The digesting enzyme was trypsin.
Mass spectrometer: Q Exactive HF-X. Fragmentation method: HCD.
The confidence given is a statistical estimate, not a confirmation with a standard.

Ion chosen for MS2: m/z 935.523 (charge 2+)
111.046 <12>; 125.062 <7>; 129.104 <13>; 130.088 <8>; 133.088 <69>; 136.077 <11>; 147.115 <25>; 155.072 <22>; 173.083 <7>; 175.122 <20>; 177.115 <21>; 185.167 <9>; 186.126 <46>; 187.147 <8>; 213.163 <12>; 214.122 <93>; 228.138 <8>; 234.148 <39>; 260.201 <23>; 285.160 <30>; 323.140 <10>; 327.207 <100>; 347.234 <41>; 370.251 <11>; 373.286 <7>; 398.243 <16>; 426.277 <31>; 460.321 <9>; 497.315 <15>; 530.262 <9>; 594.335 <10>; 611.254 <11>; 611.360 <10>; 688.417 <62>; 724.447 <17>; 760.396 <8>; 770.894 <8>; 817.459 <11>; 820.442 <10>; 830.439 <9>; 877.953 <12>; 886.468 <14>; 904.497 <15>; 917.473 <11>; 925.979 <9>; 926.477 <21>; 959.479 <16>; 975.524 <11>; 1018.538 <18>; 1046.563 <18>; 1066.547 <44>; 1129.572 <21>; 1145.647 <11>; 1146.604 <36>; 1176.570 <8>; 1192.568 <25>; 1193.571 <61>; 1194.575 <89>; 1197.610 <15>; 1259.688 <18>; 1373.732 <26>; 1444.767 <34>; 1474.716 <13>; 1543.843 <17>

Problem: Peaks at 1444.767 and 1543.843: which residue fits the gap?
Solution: Observed 99.076, residue mass 99.068, matched to valine (V).

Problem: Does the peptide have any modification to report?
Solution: Modifications to report: none.

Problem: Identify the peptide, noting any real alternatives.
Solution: NVIVANIQNSEPMIISK
P(correct): 0.99

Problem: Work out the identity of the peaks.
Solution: 147.115 = y1; 234.148 = y2; 347.234 = y3; 460.321 = y4; 688.417 = y6; 817.459 = y7; 904.497 = y8; 1018.538 = y9; 1146.604 = y10; 1259.688 = y11; 1373.732 = y12; 1444.767 = y13; 1543.843 = y14; 214.122 = b2; 327.207 = b3; 426.277 = b4; 497.315 = b5; 611.360 = b6; 724.447 = b7; 129.104 = y1-H2O; 130.088 = y1-NH3; 1129.572 = y10-NH3; 594.335 = b6-NH3; 186.126 = a2; 185.167 = int(VI-CO); 213.163 = int(VI); 228.138 = int(NI); 285.160 = int(VAN); 398.243 = int(IVAN)

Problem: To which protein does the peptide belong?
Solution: Uncharacterized protein (CNY62_07865, A0A291BYK2, Brochothrix thermosphacta), residues 204 to 220; the same sequence is also encoded elsewhere (other genes: 1).

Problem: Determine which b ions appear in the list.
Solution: b2, b3, b4, b5, b6 and b7.